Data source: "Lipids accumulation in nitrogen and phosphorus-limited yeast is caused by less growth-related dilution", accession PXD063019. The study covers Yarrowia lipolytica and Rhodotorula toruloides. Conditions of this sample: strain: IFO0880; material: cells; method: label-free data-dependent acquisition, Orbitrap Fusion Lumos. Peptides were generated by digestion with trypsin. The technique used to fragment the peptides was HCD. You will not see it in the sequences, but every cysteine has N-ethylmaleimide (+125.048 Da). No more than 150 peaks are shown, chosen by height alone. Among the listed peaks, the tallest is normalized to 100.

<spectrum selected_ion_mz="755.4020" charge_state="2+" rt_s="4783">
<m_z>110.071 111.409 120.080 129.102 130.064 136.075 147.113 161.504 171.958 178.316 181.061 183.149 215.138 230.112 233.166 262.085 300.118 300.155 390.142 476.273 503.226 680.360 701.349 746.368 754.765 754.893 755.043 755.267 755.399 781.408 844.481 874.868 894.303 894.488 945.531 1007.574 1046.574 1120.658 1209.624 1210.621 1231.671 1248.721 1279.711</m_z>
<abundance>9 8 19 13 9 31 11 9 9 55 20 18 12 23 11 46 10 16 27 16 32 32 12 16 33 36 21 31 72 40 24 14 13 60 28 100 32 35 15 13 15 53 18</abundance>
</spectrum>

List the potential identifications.
NM(ox)QILLTGFLESK (prob. 0.99)

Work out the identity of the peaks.
m/z 120.080: imm(F)
m/z 129.102: y1-H2O
m/z 147.113: y1
m/z 215.138: LT internal
m/z 262.085: b2
m/z 390.142: b3
m/z 476.273: y4
m/z 503.226: b4
m/z 680.360: y6
m/z 755.399: precursor^2+
m/z 781.408: y7
m/z 894.488: y8
m/z 1007.574: y9
m/z 1120.658: y10
m/z 1231.671: y11-NH3
m/z 1248.721: y11